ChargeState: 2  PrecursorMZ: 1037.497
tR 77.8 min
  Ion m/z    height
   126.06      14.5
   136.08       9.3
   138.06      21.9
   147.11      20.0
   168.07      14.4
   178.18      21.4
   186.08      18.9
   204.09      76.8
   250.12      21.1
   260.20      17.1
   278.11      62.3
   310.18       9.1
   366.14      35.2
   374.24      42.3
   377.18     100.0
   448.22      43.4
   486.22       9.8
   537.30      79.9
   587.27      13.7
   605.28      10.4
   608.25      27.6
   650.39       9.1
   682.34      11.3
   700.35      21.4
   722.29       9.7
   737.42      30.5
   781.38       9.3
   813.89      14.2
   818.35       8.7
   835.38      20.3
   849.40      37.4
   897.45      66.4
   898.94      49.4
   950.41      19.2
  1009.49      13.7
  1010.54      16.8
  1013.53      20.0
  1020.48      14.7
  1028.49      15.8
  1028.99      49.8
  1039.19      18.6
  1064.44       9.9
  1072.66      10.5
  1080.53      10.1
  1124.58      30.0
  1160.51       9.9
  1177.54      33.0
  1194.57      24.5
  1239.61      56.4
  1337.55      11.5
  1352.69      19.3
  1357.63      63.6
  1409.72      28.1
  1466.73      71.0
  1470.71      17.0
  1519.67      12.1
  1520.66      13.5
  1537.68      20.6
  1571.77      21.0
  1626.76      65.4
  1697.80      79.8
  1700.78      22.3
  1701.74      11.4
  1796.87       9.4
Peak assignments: 147.11 [y1 +K], 260.20 [y2 +L], 374.24 [y3 +N], 537.30 [y4 +Y], 650.39 [y5 +I], 737.42 [y6 +S], 897.45 [y7 +C[Carbamidomethyl]], 1010.54 [y8 +I], 1124.58 [y9 +N], 1239.61 [y10 +D], 1352.69 [y11 +L], 1409.72 [y12 +G], 1466.73 [y13 +G], 1626.76 [y14 +C[Carbamidomethyl]], 813.89 [y14++], 1697.80 [y15 +A], 849.40 [y15++], 1796.87 [y16 +V], 898.94 [y16++], 278.11 [b2 +NY], 377.18 [b3 +V], 448.22 [b4 +A], 608.25 [b5 +C[Carbamidomethyl]], 722.29 [b7 +GG], 835.38 [b8 +L], 950.41 [b9 +D], 1064.44 [b10 +N], 1177.54 [b11 +I], 1337.55 [b12 +C[Carbamidomethyl]], 1537.68 [b14 +SI], 818.35 [b8-NH3], 1160.51 [b11-NH3], 1519.67 [b14-H2O], 1520.66 [b14-NH3], 250.12 [a2], 1028.49 [precursor-H2O++], 1028.99 [precursor-NH3++], 136.08 [Imm-Y]
Likeliest peptide: NYVAC[Carbamidomethyl]GGLDNIC[Carbamidomethyl]SIYNLK
ID confidence: firm, 99%
Modified residues: carbamidomethylation on C5 and carbamidomethylation on C12; Theoretical neutral mass: 2072.9659 Da; Matched intensity: 70%; Measured neutral mass: 2072.979 Da; Cleavage: one end was not made by the enzyme; Stretches of unproven order: N1-Y2

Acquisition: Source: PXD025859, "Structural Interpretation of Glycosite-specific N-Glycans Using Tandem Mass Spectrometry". Recorded for this sample: organism: Mus musculus; material: brain; treatment: sialidase. The sample was digested using trypsin. Instrument: Orbitrap Fusion Lumos; fragmentation: HCD.